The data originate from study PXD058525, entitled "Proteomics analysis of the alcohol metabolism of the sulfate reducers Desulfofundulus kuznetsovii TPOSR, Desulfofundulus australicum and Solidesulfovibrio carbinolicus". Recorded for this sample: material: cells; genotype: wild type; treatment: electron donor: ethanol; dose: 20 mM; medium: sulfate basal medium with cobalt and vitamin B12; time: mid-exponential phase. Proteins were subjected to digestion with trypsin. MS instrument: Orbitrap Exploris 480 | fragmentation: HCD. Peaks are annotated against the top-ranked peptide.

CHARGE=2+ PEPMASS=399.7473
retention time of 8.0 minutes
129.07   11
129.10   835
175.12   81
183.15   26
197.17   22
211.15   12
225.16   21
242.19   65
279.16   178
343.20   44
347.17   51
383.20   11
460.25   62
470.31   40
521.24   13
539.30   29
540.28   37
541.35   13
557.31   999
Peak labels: y1 +R (175.12), y3 +GD (347.17), y4 +L (460.25), y5 +P (557.31), y5++ (279.16), y6++ +K (343.20), b2 +LK (242.19), y5-H2O (539.30), y5-NH3 (540.28), b2-NH3 (225.16), int. PL-CO (183.15), int. PL (211.15), int. PLGD (383.20)
ID: LKPLGDR
Probability correct: 0.90
Bond coverage: 5 of 6
Neutral mass: 797.480 Da
Order not fixed by the main ion series: G5-D6